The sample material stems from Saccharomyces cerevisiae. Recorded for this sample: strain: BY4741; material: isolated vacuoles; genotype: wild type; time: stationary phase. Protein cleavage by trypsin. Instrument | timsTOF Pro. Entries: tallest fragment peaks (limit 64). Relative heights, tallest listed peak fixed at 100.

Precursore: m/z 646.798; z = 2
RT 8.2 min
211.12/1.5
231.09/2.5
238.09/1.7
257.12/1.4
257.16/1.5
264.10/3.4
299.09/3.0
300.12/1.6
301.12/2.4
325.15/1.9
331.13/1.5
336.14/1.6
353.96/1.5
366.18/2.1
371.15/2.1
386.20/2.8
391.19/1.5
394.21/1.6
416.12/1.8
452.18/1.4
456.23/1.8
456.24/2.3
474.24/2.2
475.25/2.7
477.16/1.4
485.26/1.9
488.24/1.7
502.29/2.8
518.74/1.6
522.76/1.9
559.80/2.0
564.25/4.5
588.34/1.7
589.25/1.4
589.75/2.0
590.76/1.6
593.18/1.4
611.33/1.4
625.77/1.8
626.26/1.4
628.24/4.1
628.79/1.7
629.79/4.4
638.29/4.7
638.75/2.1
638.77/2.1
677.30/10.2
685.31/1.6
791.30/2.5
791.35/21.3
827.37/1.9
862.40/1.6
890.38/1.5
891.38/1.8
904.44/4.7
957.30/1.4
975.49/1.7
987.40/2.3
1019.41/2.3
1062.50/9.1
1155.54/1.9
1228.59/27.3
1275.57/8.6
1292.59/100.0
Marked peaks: 257.16 (y2-H2O) | 366.18 (b3) | 386.20 (y3-NH3) | 628.24 (b5) | 638.29 (prec-NH3(2+)) | 791.30 (b6) | 890.38 (b7) | 1155.54 (y9) | 1292.59 (prec)
Shortlist:
#1 HLDM[Oxidation]DYVQQK (prob. 0.90)
Modified residues: oxidation on M4; Formula: C55H85N15O19S; Calculated monoisotopic mass: 1291.5867 Da; Matched intensity: 40%; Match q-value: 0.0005; From protein: Inositol hexakisphosphate and diphosphoinositol-pentakisphosphate kinase (VIP1, Q06685); Position in protein: 1077-1086